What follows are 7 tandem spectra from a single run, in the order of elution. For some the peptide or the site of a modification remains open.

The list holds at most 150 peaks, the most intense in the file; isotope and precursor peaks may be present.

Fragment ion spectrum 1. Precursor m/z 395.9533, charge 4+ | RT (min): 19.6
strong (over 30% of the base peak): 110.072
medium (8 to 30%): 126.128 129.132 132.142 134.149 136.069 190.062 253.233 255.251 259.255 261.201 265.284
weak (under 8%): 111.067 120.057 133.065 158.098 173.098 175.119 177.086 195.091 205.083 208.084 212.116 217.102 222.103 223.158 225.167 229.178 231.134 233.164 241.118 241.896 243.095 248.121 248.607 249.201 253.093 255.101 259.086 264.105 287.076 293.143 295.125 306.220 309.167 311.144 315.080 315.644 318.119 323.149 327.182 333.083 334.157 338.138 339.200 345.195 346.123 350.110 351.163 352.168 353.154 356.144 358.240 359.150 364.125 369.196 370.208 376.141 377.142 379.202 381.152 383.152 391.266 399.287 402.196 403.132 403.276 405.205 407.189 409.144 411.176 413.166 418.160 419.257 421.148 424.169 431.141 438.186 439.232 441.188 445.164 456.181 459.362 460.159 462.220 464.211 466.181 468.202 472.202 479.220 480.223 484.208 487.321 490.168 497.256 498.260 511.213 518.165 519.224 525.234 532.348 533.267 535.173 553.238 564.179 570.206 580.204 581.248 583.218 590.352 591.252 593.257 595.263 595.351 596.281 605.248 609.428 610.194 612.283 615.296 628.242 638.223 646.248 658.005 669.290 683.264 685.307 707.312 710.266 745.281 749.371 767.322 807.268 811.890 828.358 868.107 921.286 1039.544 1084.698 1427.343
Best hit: [TMTpro]-NLEGNHDQHGR
Match probability: 98%
Mods: a TMTpro tag on the N-terminus | Share of listed intensity explained: 43%
Labelled peaks:
110.072 → Imm-H
134.149 → tag reporter
129.132 → tag reporter
126.128 → tag reporter
132.142 → tag reporter
419.257 → b1
175.119 → y1
612.283 → y5
391.266 → a1
497.256 → y4
369.196 → y3
381.152 → internal HDQ
498.260 → y4 isotope
595.263 → y5-NH3
532.348 → b2
525.234 → y9++

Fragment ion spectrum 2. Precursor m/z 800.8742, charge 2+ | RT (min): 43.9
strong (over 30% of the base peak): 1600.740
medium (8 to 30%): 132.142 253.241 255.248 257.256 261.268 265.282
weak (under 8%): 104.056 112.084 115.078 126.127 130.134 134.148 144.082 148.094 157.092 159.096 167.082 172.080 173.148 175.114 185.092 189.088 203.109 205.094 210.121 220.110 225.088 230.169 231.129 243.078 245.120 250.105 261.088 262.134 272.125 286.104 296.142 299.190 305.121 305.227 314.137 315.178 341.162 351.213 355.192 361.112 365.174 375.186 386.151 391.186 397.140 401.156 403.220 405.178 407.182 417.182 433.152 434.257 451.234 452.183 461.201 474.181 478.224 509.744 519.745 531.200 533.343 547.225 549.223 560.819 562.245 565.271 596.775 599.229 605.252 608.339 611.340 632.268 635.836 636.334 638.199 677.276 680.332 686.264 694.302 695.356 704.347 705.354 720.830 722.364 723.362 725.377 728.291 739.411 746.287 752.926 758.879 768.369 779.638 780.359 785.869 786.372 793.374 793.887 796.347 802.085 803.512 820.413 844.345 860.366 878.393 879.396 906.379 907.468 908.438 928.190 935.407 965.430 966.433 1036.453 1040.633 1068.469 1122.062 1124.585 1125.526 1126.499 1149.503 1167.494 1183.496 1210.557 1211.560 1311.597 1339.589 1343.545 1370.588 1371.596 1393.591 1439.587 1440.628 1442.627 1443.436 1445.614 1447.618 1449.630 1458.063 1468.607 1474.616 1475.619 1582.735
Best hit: [TMTpro]-EMASPSESSESR
Match probability: 60%
Labelled peaks:
1600.740 → p
132.142 → tag reporter
130.134 → tag reporter
134.148 → tag reporter
126.127 → tag reporter
723.362 → b4
1036.453 → y10
636.334 → b3
434.257 → b1
878.393 → y8
1167.494 → y11
965.430 → y9
608.339 → a3
879.396 → y8 isotope
907.468 → b6
245.120 → y2-NH3
461.201 → y4-NH3
705.354 → b4-H2O
1210.557 → b9
966.433 → y9 isotope
1149.503 → y11-H2O
860.366 → y8-H2O
677.276 → y6-NH3
478.224 → y4
694.302 → y6
1311.597 → a10
391.186 → y3
1339.589 → b10
820.413 → b5
1211.560 → b9 isotope

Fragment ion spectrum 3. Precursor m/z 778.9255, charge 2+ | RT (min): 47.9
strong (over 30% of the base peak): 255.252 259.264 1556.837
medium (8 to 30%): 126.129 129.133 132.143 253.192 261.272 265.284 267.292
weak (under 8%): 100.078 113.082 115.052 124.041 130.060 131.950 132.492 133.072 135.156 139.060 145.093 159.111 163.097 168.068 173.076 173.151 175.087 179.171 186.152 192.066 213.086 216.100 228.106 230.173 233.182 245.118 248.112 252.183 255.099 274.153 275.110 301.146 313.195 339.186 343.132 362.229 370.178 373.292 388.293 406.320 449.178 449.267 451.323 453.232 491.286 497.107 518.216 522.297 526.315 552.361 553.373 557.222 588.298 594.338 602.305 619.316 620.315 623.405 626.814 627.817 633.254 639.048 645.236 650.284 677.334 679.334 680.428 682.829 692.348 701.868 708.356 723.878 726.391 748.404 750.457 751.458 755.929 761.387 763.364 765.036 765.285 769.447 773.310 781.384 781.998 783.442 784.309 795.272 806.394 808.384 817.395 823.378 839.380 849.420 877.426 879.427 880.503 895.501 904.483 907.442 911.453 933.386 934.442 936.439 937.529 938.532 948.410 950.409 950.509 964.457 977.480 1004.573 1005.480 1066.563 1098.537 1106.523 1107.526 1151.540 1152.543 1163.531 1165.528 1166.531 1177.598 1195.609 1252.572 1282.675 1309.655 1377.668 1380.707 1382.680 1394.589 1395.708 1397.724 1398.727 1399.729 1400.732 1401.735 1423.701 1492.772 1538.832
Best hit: [TMTpro]-GEEGEAGATK[TMTpro]
Match probability: 90%
Mods: a TMTpro tag on the N-terminus and a TMTpro tag on K10 | Share of listed intensity explained: 46%
Labelled peaks:
1556.837 → p
129.133 → tag reporter
132.143 → tag reporter
126.129 → tag reporter
806.394 → b5
680.428 → y4
751.458 → y5
451.323 → y1
620.315 → b3
934.442 → b7
937.529 → y7
677.334 → b4
491.286 → b2
877.426 → b6
1005.480 → b8
880.503 → y6
135.156 → tag reporter
1106.523 → b9
1177.598 → y9-H2O
938.532 → y7 isotope
552.361 → y2
623.405 → y3
602.305 → b3-H2O
1066.563 → y8
1195.609 → y9
1107.526 → b9 isotope

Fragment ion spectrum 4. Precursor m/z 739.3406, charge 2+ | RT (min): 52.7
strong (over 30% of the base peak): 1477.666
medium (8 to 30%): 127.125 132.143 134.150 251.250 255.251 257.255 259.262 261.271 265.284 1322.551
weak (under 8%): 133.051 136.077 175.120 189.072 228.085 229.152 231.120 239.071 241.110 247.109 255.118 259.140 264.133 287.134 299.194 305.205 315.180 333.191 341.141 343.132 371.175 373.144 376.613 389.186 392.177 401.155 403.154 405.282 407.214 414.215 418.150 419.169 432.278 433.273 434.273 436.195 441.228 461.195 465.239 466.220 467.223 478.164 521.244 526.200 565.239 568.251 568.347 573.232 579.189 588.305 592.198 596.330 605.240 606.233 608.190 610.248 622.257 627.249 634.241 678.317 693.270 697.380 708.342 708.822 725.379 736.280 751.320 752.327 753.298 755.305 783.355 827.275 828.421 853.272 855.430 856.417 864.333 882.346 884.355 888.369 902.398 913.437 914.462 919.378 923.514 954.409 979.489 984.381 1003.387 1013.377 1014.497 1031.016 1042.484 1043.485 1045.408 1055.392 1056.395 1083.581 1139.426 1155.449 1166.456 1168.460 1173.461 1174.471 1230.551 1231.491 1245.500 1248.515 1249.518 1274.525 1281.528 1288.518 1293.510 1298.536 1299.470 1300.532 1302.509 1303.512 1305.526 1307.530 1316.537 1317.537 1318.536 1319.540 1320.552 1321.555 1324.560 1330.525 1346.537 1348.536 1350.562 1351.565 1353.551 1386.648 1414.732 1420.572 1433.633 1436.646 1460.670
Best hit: [TMTpro]-QYEMGEC[Carbamidomethyl]TR
Match probability: 90%
Mods: a TMTpro tag on the N-terminus and carbamidomethylation on C7 | Share of listed intensity explained: 46%
Labelled peaks:
1477.666 → p
134.150 → tag reporter
132.143 → tag reporter
127.125 → tag reporter
136.077 → Imm-Y
175.120 → y1
725.379 → b3
753.298 → y6
1045.408 → y8
856.417 → b4
433.273 → b1
436.195 → y3
419.169 → y3-NH3
913.437 → b5
882.346 → y7
596.330 → b2
1042.484 → b6
565.239 → y4
622.257 → y5
259.140 → y2-NH3
605.240 → y5-NH3
828.421 → a4
568.347 → a2
405.282 → a1
708.342 → b3-NH3
434.273 → b1 isotope
736.280 → y6-NH3
697.380 → a3
864.333 → y7-H2O
1043.485 → b6 isotope

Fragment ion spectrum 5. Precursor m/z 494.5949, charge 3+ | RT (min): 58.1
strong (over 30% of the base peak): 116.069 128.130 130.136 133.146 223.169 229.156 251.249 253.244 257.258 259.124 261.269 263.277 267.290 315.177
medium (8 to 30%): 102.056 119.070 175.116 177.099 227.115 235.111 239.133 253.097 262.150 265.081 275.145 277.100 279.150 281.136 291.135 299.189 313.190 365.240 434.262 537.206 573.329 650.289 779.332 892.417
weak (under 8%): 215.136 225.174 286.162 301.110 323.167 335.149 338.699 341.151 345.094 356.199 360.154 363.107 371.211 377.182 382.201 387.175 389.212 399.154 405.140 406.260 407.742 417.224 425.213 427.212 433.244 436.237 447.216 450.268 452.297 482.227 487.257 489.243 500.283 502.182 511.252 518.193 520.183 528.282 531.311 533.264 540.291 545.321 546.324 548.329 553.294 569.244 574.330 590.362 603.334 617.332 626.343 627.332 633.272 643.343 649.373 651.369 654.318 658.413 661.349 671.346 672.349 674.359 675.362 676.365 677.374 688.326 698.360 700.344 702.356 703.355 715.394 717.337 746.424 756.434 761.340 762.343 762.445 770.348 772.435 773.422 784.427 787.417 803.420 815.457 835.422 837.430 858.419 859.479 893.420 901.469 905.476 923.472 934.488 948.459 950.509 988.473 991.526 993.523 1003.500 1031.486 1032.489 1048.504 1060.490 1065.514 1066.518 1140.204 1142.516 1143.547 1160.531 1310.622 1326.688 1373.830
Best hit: [TMTpro]-ERLELC[Carbamidomethyl]DSR
Match probability: 90%
Mods: a TMTpro tag on the N-terminus and carbamidomethylation on C6 | Share of listed intensity explained: 23%
Labelled peaks:
130.136 → tag reporter
128.130 → tag reporter
133.146 → tag reporter
175.116 → y1
262.150 → y2
779.332 → y6
102.056 → Imm-E
650.289 → y5
537.206 → y4
573.329 → b2-NH3
892.417 → y7
893.420 → y7 isotope
520.183 → y4-NH3
815.457 → b4-NH3
1031.486 → y8-NH3
574.330 → b2-NH3 isotope
407.742 → b4-H2O++
1032.489 → y8-NH3 isotope
360.154 → y3-NH3
590.362 → b2
406.260 → a1

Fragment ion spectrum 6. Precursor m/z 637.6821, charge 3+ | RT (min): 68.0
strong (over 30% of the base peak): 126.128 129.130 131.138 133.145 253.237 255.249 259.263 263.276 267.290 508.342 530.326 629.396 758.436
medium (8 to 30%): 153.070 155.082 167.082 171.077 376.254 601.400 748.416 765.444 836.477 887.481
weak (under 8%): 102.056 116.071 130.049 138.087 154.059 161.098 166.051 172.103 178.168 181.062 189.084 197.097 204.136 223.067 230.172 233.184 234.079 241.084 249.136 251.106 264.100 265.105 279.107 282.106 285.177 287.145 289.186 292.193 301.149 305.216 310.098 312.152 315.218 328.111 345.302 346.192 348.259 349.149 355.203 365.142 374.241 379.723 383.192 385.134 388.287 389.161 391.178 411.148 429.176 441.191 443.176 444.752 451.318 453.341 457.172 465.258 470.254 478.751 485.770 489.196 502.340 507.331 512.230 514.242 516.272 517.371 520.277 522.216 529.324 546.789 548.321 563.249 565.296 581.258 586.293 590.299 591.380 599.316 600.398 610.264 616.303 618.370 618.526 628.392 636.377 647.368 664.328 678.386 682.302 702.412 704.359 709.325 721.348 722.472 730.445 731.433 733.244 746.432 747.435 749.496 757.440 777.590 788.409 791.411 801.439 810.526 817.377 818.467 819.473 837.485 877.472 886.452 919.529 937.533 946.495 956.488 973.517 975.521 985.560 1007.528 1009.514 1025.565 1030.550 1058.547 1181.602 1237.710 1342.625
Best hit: [TMTpro]-APGVEESTAQEGK[TMTpro]
Match probability: 99%
Mods: a TMTpro tag on the N-terminus and a TMTpro tag on K13 | Share of listed intensity explained: 46%
Labelled peaks:
133.145 → tag reporter
131.138 → tag reporter
629.396 → b4
129.130 → tag reporter
530.326 → b3
126.128 → tag reporter
758.436 → b5
508.342 → y2
376.254 → b1
601.400 → a4
748.416 → y4-NH3
887.481 → b6
765.444 → y4
836.477 → y5
451.318 → y1
102.056 → Imm-E
730.445 → a5
348.259 → a1
305.216 → cleaved tag
383.192 → internal PGVE
747.435 → y4-H2O
937.533 → y6
919.529 → y6-H2O
301.149 → internal TAQ
837.485 → y5 isotope
1007.528 → y7-NH3
818.467 → y5-H2O

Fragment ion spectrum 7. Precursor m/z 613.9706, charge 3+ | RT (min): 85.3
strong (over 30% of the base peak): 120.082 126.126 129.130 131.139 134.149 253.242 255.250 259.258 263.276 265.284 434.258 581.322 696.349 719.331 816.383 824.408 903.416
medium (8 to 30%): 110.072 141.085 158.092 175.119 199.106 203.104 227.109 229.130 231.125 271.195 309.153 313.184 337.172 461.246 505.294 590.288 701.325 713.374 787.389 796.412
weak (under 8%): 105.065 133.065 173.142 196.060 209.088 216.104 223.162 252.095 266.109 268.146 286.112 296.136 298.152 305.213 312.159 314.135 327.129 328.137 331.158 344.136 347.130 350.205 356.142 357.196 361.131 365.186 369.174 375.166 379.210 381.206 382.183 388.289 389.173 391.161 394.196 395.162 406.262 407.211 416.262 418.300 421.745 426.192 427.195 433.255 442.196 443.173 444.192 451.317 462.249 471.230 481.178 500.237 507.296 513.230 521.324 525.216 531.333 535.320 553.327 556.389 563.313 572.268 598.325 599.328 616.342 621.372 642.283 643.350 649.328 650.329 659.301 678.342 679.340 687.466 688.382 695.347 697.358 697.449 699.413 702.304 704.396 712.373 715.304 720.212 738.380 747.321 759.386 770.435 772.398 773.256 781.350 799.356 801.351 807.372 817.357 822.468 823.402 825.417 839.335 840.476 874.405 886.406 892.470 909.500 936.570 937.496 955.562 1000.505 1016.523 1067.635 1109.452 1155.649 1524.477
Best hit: [TMTpro]-EFDQLSPEESQAR
Match probability: 99%
Mods: a TMTpro tag on the N-terminus | Share of listed intensity explained: 53%
Labelled peaks:
816.383 → y7
696.349 → b3
131.139 → tag reporter
129.130 → tag reporter
134.149 → tag reporter
120.082 → Imm-F
126.126 → tag reporter
824.408 → b4
719.331 → y6
581.322 → b2
434.258 → b1
903.416 → y8
590.288 → y5
175.119 → y1
796.412 → a4
158.092 → y1-NH3
461.246 → y4
229.130 → y2-NH3
701.325 → y6-H2O
231.125 → y4++
356.142 → internal PEE
553.327 → a2
563.313 → b2-H2O
443.173 → internal SPEE
799.356 → y7-NH3
305.213 → cleaved tag
937.496 → b5
825.417 → b4 isotope
678.342 → b3-H2O
702.304 → y6-NH3
697.358 → b3 isotope
391.161 → internal FDQ
462.249 → y4 isotope
500.237 → y9-NH3++
406.262 → a1
679.340 → b3-H2O isotope
909.500 → a5
314.135 → internal SPE

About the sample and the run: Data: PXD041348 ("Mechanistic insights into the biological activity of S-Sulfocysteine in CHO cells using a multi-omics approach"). The sample analysed here came from Cricetulus griseus. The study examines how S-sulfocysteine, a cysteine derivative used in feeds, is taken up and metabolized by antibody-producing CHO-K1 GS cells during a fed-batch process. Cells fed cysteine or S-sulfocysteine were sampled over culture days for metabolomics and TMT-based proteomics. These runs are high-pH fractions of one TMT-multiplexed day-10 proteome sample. Sample details: run type: fraction series; strain: CHO-K1 GS; material: cells; extract: tryptic peptides, high pH reversed-phase fraction; fraction: fraction 1. The proteins underwent trypsin digestion. Data were collected on timsTOF Pro.